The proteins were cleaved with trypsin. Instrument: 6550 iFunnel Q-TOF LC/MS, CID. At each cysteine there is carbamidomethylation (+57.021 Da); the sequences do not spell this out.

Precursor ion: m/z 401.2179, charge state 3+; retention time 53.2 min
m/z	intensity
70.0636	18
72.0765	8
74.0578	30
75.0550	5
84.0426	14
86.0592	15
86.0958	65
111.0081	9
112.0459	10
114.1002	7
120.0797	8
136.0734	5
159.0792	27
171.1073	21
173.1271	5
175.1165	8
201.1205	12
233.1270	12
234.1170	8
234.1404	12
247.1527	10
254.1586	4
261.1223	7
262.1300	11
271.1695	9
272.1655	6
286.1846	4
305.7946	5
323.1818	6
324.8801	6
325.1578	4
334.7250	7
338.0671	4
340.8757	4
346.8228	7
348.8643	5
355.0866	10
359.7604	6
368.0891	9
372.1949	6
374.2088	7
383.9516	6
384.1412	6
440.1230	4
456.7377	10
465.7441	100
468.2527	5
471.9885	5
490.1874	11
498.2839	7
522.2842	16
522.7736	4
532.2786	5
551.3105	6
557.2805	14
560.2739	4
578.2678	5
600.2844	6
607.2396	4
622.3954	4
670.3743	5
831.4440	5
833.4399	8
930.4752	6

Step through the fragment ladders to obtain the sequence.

Given a precursor m/z of 401.2179 and a charge of 3+, the neutral mass equals 1200.632 Da.

The y-ion series, read from the C-terminus, with a start of 19.018 (water plus a proton):
y2 234.1404: +215.1226 = a gap that may be K + S (this step gives no order)
y4 557.2805: +323.1401 = a gap that may be H + W (this step gives no order)
y5 670.3743: +113.0938 = L/I
y6 833.4399: +163.0656 = Y
y7 930.4752: +97.0353 = P
From the last y ion to the whole peptide (MH+): 271.16 = a gap, left open

For the b series, read from the N-terminus and start from a proton (1.007):
b2 159.0792: +158.0719 = a gap that may be A + S, or G + T (this step gives no order)
b3 272.1655: +113.0863 = L/I
b5 532.2786: +260.1131 = a gap that may be L/I + M(+15.99), or P + Y (this step gives no order)
b7 831.4440: +299.1654 = a gap that may be L/I + W (this step gives no order)
From: last b ion; to: whole peptide (MH+ - H2O); difference: 352.18 = a gap, left open

Across the two ladders, b 831.4440 to the complement of y 557.2805: 186.08 = W
Across the two ladders, b 831.4440 to the complement of y 234.1404: 137.06 = H

These singly charged ions give only part of the sequence: [158.0719]LPYLWH[215.1226]. Each L may be isoleucine.

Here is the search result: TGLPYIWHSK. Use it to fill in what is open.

158.0719 = TG (calculated 158.069)
215.1226 = SK (calculated 215.127)
The whole peptide comes to 1200.629 Da, against 1200.632 measured.

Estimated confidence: 99%
Annotated peaks: 70.0636: P immonium | 86.0958: L/I immonium | 136.0734: Y immonium | 159.0792: b2 | 233.1270: int(PY-CO) | 234.1404: y2 | 261.1223: int(PY) | 272.1655: b3 | 374.2088: int(LPY) | 456.7377: y7-H2O++ | 465.7441: y7++ | 522.2842: y8++ | 532.2786: b5 | 557.2805: y4 | 670.3743: y5 | 831.4440: b7 | 833.4399: y6 | 930.4752: y7